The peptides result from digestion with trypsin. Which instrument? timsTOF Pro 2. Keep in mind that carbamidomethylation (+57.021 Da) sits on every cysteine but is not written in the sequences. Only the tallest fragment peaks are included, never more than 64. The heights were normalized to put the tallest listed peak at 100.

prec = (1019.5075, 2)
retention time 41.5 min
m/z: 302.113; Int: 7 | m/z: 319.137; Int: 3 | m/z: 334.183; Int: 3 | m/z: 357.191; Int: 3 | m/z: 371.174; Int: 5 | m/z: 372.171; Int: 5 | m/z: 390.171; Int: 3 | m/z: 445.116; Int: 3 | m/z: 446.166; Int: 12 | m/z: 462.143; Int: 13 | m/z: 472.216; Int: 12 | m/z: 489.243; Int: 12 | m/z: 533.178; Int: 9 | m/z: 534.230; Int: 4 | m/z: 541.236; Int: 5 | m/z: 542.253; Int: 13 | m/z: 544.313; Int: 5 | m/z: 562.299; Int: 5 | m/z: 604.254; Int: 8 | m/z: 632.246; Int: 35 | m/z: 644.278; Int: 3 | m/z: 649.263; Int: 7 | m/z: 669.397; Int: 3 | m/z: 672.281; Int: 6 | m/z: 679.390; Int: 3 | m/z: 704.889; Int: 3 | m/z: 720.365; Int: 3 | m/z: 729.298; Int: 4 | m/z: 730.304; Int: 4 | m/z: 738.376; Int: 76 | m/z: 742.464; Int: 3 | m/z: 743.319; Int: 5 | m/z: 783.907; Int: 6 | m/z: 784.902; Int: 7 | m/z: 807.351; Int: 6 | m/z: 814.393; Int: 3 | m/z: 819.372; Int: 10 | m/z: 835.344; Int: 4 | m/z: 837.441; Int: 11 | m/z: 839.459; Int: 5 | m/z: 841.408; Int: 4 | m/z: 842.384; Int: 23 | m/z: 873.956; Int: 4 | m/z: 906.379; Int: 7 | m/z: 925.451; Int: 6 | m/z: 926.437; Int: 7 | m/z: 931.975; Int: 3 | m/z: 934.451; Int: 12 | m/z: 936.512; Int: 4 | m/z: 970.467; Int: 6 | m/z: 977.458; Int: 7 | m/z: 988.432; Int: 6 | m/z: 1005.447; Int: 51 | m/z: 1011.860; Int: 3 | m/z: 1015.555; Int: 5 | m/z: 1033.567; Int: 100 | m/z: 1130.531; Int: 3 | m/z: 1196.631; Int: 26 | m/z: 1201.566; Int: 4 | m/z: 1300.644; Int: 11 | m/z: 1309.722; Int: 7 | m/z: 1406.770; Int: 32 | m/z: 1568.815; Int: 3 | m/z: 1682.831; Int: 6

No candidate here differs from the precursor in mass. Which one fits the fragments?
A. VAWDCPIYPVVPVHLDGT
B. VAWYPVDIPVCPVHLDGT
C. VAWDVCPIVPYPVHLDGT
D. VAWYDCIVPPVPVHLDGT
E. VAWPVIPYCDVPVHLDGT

A, i.e. VAWDCPIYPVVPVHLDGT. Number of matched b and y ions: 20 for A, 7 for B, 9 for C, 9 for D and 9 for E.

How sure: 99%
Peaks accounted for:
- 302.113: internal-WD
- 357.191: b3
- 371.174: internal-CPI
- 462.143: internal-WDC
- 472.216: b4
- 533.178: internal-AWDC
- 542.253: y5
- 562.299: internal-PVHLD
- 604.254: a5
- 632.246: b5
- 669.397: internal-PIYPVV
- 720.365: y7-H2O
- 729.298: b6
- 738.376: y7
- 783.907: y14++
- 814.393: a7
- 837.441: y8
- 841.408: y15++
- 842.384: b7
- 873.956: b15++
- 925.451: y16-H2O++
- 934.451: y16++
- 936.512: y9
- 977.458: a8
- 1005.447: b8
- 1015.555: y10-H2O
- 1033.567: y10
- 1196.631: y11
- 1201.566: b10
- 1300.644: b11
- 1309.722: y12
- 1406.770: y13